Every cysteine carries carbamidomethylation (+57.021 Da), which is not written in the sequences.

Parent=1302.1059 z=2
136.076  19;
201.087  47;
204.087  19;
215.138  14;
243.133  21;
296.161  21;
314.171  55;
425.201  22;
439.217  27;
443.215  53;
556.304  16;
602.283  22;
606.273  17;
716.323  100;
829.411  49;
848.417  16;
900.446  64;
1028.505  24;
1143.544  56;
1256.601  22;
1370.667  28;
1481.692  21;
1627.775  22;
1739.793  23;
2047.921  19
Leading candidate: EIAELYEQEQNLDQAINYYEK, probability 0.99
Molecular formula: C115H171N27O42 | Precursor mass error: -3.9 ppm | Matched intensity: 93% | Cleavages seen: 15 of 20 | Species: Solanum lycopersicum | Residues whose order the peaks leave open: E1-I2, Y6-E7, E9-Q10, Y19-K21
Identified fragments: 136.076 -> immonium Y | 201.087 -> internal AE | 215.138 -> a_2 | 243.133 -> b_2 | 296.161 -> b_3-H2O | 314.171 -> b_3 | 425.201 -> b_4-H2O | 439.217 -> y_3 | 443.215 -> b_4 | 556.304 -> b_5 | 602.283 -> y_4 | 716.323 -> y_5 | 829.411 -> y_6 | 848.417 -> b_7 | 900.446 -> y_7 | 1028.505 -> y_8 | 1143.544 -> y_9 | 1256.601 -> y_10 | 1370.667 -> y_11 | 1481.692 -> y_12-NH3 | 1627.775 -> y_13 | 2047.921 -> y_16

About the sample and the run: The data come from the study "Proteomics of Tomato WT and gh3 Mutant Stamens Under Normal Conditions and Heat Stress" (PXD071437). Source species: Solanum lycopersicum. The sample: strain: Micro-Tom; material: stamens from 10 mm floral buds. Proteolysis: trypsin. Recorded on Q Exactive.